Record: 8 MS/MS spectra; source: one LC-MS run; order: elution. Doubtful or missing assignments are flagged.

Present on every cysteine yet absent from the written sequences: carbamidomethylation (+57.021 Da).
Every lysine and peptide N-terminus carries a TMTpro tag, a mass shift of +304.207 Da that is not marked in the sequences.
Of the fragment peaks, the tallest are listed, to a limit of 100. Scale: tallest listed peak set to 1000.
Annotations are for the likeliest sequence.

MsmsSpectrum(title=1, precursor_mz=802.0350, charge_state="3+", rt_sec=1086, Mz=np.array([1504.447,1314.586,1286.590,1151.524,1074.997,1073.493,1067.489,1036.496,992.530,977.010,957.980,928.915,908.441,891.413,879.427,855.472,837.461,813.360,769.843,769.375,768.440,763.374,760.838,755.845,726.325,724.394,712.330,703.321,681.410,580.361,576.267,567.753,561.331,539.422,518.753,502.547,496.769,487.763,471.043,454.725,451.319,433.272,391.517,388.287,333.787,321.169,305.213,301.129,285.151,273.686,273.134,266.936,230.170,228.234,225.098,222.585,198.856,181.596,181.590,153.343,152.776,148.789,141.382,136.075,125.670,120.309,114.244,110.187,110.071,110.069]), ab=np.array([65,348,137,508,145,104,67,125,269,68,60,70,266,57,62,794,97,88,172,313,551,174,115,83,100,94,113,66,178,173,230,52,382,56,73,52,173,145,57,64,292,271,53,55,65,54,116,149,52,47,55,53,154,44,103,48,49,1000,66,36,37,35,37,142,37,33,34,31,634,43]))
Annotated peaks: 110.07 (H immonium); 136.08 (Y immonium); 225.10 (int HS); 273.13 (int YH-CO); 301.13 (int YH); 305.21 (whole tag); 433.27 (b1); 451.32 (y1); 487.76 (y6-H2O++); 496.77 (y6++); 561.33 (b2); 580.36 (y2); 681.41 (y3); 724.39 (b3); 726.33 (b9-H3PO4++); 768.44 (y4); 769.38 (prec-H3PO4+++); 769.84 (b10-H3PO4++); 813.36 (b11-H3PO4++); 837.46 (y5-H2O); 855.47 (y5); 908.44 (b5-H3PO4); 992.53 (y6); 1036.50 (b6-H3PO4); 1151.52 (b7-H3PO4); 1314.59 (b8-H3PO4)
Proposed peptides:
#1 QQYS(+79.97)DQDYHSSTEK, very strong
Calculated mass: 2403.0877 Da | Explained intensity: 62% | Backbone bonds with an ion: 9 of 13 | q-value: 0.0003 | Observed mass: 2403.083 Da

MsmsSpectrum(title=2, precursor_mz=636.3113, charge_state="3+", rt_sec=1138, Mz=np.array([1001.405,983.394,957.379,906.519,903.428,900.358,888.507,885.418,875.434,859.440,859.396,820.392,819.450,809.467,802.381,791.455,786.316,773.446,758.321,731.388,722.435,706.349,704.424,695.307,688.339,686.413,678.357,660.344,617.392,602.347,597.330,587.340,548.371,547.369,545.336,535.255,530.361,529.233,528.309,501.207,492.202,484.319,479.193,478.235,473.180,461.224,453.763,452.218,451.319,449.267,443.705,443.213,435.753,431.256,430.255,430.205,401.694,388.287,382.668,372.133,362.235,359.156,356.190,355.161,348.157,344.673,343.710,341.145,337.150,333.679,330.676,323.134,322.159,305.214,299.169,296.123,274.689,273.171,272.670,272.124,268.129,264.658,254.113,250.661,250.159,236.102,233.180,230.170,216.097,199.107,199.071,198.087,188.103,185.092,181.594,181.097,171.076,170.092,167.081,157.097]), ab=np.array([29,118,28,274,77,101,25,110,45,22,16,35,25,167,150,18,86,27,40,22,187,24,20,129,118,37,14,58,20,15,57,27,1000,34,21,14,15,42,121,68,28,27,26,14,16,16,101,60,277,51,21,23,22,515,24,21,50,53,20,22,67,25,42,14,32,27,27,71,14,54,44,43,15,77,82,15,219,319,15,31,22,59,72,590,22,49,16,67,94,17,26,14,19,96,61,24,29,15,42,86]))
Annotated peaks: 157.10 (int PS-CO); 167.08 (int PS-H2O); 181.10 (int TP-H2O); 185.09 (int PS); 188.10 (int NT-CO); 198.09 (int NT-H2O); 199.11 (int TP); 216.10 (int NT); 254.11 (int PSS-H2O); 272.12 (int PSS); 274.69 (y2++); 305.21 (whole tag); 359.16 (int PSSS); 362.24 (b1); 372.13 (int PCN); 431.26 (b2-H3PO4); 451.32 (y1); 453.76 (y6++); 473.18 (int PCNT); 528.31 (b3-H3PO4); 529.23 (b2); 530.36 (y2-H2O); 548.37 (y2); 617.39 (y3-H2O); 688.34 (b4-H3PO4); 704.42 (y4-H2O); 722.44 (y4); 758.32 (a4); 786.32 (b4); 791.46 (y5-H2O); 802.38 (b5-H3PO4); 809.47 (y5); 888.51 (y6-H2O); 900.36 (b5); 903.43 (b6-H3PO4); 906.52 (y6); 983.39 (b6-H2O); 1001.41 (b6)
Proposed peptides:
#1 GS(+79.97)PCNTPSSSPK, very strong
Calculated mass: 1905.9153 Da | Explained intensity: 59% | Backbone bonds with an ion: 9 of 11 | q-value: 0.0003 | Observed mass: 1905.912 Da

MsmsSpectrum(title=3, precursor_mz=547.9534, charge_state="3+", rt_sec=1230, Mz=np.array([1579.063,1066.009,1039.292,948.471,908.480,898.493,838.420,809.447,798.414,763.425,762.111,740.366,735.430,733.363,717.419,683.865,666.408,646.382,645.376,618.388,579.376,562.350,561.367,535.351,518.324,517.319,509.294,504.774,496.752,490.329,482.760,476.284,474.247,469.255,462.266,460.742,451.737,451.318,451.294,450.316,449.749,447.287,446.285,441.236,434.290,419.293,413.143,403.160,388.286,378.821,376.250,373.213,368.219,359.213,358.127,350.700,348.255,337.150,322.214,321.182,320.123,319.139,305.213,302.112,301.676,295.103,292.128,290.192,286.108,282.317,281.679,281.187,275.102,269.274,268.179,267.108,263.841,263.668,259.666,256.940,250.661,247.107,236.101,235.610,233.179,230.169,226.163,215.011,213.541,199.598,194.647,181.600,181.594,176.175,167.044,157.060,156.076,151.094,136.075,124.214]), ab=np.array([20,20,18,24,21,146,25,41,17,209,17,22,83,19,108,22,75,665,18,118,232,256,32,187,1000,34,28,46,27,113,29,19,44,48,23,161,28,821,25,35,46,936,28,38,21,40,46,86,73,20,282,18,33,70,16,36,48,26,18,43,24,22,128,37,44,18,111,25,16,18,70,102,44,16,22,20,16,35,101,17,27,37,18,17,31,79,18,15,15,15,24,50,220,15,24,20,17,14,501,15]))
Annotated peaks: 136.08 (Y immonium); 226.16 (y1++); 281.68 (y2-NH3++); 290.19 (y2++); 292.13 (int QY); 305.21 (whole tag); 348.26 (a1); 368.22 (y4-H3PO4++); 376.25 (b1); 419.29 (a2); 434.29 (y1-NH3); 447.29 (b2); 449.75 (y5-H3PO4++); 451.32 (y1); 490.33 (a3); 518.32 (b3); 561.37 (y2-H2O); 562.35 (y2-NH3); 579.38 (y2); 618.39 (a4); 646.38 (b4); 666.41 (y3); 735.43 (y4-H3PO4); 809.45 (b5); 898.49 (y5-H3PO4)
Proposed peptides:
#1 AAAQYS(+79.97)SQK, very strong
Calculated mass: 1640.8420 Da | Explained intensity: 66% | Backbone bonds with an ion: 8 of 8 | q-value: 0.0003 | Observed mass: 1640.838 Da

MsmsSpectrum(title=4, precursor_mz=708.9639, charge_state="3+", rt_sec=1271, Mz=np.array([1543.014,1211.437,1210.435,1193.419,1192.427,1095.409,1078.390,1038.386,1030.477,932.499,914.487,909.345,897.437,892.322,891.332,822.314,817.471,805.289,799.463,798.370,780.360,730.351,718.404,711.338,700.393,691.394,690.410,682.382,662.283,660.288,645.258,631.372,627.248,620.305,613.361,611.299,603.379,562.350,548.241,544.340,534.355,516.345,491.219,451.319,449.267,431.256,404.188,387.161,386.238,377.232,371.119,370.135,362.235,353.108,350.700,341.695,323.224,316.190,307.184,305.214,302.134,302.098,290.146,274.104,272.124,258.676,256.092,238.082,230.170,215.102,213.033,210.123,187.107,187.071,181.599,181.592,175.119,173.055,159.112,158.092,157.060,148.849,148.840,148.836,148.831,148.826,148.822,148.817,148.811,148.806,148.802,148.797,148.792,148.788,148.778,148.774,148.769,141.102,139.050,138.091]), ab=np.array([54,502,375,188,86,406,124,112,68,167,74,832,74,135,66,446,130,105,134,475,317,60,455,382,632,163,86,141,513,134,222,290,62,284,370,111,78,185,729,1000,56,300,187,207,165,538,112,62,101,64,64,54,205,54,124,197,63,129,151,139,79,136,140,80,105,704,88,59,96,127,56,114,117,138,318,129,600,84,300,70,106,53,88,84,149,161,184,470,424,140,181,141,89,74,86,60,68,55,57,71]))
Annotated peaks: 158.09 (y1-NH3); 159.11 (int SV-CO); 173.06 (int DG); 175.12 (y1); 187.07 (int GE); 187.11 (int SV); 215.10 (int VD); 256.09 (int GES-H2O); 272.12 (int VDG); 274.10 (int GES); 290.15 (y2); 302.10 (int DGE); 302.13 (int SVD); 305.21 (whole tag); 362.24 (b1); 387.16 (y3-NH3); 404.19 (y3); 431.26 (b2-H2O); 449.27 (b2); 491.22 (y4); 534.36 (a3); 544.34 (b3-H2O); 548.24 (y5); 562.35 (b3); 631.37 (b4-H3PO4); 645.26 (y6-NH3); 662.28 (y6); 711.34 (b4-H2O); 718.40 (b5-H3PO4); 798.37 (b5-H2O); 805.29 (y7-NH3); 817.47 (b6-H3PO4); 822.31 (y7); 891.33 (y8-H2O); 892.32 (y8-NH3); 897.44 (b6-H2O); 909.35 (y8); 932.50 (b7-H3PO4); 1030.48 (b7); 1038.39 (y9); 1078.39 (y10-NH3); 1095.41 (y10); 1192.43 (y11-H2O); 1193.42 (y11-NH3); 1210.44 (y11); 1211.44 (y11 iso1)
Proposed peptides:
#1 GSIS(+79.97)SVDGESCNGSNDR, weak
#2 GS(+79.97)ISSVDGESCNGSNDR, weak
Too few site-determining ions to place the modification firmly.
Observed mass: 2123.870 Da

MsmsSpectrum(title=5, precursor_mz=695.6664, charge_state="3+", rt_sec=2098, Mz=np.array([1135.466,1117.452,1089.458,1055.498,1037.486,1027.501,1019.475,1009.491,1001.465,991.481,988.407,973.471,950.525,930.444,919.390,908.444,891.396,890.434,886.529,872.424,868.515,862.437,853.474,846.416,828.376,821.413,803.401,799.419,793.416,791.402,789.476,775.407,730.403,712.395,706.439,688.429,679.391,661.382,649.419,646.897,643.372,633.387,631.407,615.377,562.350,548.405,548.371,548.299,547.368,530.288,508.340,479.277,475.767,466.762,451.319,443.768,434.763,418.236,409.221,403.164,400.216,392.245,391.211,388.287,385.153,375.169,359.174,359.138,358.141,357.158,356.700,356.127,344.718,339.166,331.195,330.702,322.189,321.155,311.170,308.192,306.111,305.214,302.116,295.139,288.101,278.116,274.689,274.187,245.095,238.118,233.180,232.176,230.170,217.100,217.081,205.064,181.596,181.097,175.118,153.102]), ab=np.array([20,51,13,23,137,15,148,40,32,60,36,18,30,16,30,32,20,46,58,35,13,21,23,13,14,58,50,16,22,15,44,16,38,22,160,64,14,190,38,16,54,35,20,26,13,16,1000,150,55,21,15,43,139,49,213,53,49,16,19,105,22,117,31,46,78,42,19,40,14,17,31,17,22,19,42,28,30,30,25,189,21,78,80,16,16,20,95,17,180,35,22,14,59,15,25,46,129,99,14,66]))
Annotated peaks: 205.06 (int M(+15.99)G); 217.08 (int SE); 217.10 (int PM(+15.99)-CO); 245.10 (int PM(+15.99)); 274.69 (y2++); 288.10 (int M(+15.99)GT-H2O); 302.12 (int PM(+15.99)G); 305.21 (whole tag); 306.11 (int M(+15.99)GT); 344.72 (y4-H2O++); 392.25 (b1); 403.16 (int PM(+15.99)GT); 418.24 (y5-H2O++); 443.77 (y6-CH4SO++); 451.32 (y1); 466.76 (y6-H2O++); 475.77 (y6++); 479.28 (b2); 548.30 (b3-H3PO4); 548.37 (y2); 631.41 (y3-H2O); 649.42 (y3); 661.38 (b4-H3PO4); 688.43 (y4-H2O); 706.44 (y4); 789.48 (y5-CH4SO); 821.41 (b5-H3PO4); 853.47 (y5); 886.53 (y6-CH4SO); 891.40 (a5); 908.44 (b6-H3PO4); 919.39 (b5); 950.53 (y6); 988.41 (b6-H2O); 1037.49 (b7-H3PO4); 1117.45 (b7-H2O); 1135.47 (b7)
Proposed peptides:
#1 SSS(+79.97)LCSEPM(+15.99)GTPK, very strong
Calculated mass: 2083.9816 Da | Explained intensity: 61% | Backbone bonds with an ion: 9 of 12 | Observed mass: 2083.977 Da

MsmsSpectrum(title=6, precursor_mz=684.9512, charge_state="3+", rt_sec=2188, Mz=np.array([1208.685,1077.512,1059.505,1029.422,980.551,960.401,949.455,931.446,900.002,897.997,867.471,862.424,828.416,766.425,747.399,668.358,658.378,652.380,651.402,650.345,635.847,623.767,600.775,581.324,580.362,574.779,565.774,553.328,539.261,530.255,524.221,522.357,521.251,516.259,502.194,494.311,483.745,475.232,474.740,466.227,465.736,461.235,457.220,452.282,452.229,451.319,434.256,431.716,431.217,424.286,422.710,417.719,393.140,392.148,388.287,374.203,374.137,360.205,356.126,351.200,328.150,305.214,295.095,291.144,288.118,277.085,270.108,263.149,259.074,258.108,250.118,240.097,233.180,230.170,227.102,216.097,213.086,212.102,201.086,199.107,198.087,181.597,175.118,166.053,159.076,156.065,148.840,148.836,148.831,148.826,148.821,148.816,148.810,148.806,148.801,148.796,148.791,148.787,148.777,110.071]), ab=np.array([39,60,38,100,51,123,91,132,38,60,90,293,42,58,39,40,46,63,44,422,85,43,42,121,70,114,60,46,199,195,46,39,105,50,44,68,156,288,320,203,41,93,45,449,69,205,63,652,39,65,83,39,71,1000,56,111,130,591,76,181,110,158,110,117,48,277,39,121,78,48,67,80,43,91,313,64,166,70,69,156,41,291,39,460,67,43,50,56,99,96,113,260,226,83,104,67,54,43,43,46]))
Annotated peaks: 166.05 (y1); 270.11 (int SAE-H2O); 277.09 (y2-H2O); 288.12 (int SAE); 295.10 (y2); 305.21 (whole tag); 328.15 (y3-CH4SO); 374.14 (y3-H2O); 392.15 (y3); 424.29 (a1); 452.28 (b1); 502.19 (y4-H2O); 553.33 (a2); 581.32 (b2); 650.35 (b3-H3PO4); 747.40 (b4-H3PO4); 862.42 (b5-H3PO4); 949.46 (b6-H3PO4); 960.40 (b5); 1029.42 (b6-H2O); 1077.51 (b7-H3PO4)
Proposed peptides:
#1 FES(+79.97)PDSQASAEQPEM(+15.99), very strong
Calculated mass: 2051.8356 Da | Explained intensity: 33% | Backbone bonds with an ion: 6 of 14 | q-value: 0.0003 | Observed mass: 2051.832 Da

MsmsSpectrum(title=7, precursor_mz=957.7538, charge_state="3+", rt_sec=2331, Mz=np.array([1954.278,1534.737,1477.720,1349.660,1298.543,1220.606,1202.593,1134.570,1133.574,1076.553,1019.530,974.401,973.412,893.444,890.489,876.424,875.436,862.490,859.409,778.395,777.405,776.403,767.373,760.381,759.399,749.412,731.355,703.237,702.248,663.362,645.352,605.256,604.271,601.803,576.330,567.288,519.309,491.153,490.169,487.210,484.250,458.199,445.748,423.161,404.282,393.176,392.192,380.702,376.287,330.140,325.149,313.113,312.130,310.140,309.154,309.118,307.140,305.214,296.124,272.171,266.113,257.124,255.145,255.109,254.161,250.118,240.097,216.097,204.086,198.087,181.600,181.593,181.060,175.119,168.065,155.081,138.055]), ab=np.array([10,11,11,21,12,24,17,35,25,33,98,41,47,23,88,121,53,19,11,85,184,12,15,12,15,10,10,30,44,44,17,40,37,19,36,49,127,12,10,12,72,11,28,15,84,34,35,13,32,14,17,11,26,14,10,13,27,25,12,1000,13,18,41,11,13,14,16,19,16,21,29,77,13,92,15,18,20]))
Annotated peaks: 155.08 (int GP); 175.12 (y1); 198.09 (int SQ-H2O); 216.10 (int SQ); 254.16 (y2-H2O); 255.15 (y2-NH3); 257.12 (int QQ); 272.17 (y2); 305.21 (whole tag); 309.15 (int PPN); 310.14 (int PDP); 330.14 (int GGSQ); 376.29 (a1); 404.28 (b1); 484.25 (y4); 487.21 (y8++); 490.17 (int T(+79.97)PPN); 491.15 (int T(+79.97)PDP); 519.31 (b2); 567.29 (y5-H3PO4); 576.33 (b3); 645.35 (b4-H2O); 663.36 (b4); 702.25 (int PPNT(+79.97)PD); 749.41 (a5); 759.40 (b5-H2O); 760.38 (b5-NH3); 777.41 (b5); 862.49 (a6); 875.44 (y8-H3PO4); 890.49 (b6); 973.41 (y8); 1019.53 (b7); 1076.55 (b8); 1133.57 (b9); 1202.59 (b10-H2O); 1220.61 (b10)
Proposed peptides:
#1 VDGSNLEGGSQQGPST(+79.97)PPNT(+79.97)PDPR, moderate
#2 VDGSNLEGGSQQGPS(+79.97)TPPNT(+79.97)PDPR, very weak
#3 VDGSNLEGGS(+79.97)QQGPSTPPNT(+79.97)PDPR, very weak
Too few site-determining ions to place the modification firmly.
Observed mass: 2870.240 Da

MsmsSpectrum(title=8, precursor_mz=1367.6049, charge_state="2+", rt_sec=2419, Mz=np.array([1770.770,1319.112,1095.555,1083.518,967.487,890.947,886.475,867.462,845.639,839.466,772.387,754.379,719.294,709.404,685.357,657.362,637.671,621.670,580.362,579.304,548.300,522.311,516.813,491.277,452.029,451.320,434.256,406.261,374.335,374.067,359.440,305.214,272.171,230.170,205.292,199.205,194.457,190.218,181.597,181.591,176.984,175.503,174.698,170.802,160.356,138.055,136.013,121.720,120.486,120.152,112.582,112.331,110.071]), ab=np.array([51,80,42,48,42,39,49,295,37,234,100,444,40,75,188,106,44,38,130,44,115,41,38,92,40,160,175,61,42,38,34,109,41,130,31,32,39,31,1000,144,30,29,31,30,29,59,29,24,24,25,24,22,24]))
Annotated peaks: 110.07 (H immonium); 305.21 (whole tag); 406.26 (a1); 434.26 (b1); 451.32 (y1); 491.28 (b2); 548.30 (b3); 580.36 (y2); 657.36 (a4); 685.36 (b4); 709.40 (y3); 754.38 (b5-H2O); 772.39 (b5); 867.46 (b6-H2O); 967.49 (y5); 1095.56 (b8-H2O)
Proposed peptides:
#1 EGGHSLPMS(+79.97)QEDDEEEEK, strong
#2 EGGHS(+79.97)LPMSQEDDEEEEK, very weak
Too few site-determining ions to place the modification firmly.
Calculated mass: 2733.1974 Da | Explained intensity: 44% | Backbone bonds with an ion: 9 of 17 | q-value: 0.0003 | Observed mass: 2733.195 Da

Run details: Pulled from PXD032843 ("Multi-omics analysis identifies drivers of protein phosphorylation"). Biological source: Mus musculus. Sample conditions: strain: Collaborative Cross strains (mixed in multiplex); material: heart; treatment: fasted 6 hours; extract: Fe-NTA phosphopeptide enrichment; multiplexed samples: male and female mice of 58 Collaborative Cross strains plus pooled reference. The enzyme used for digestion was trypsin. Peptides were fragmented with HCD.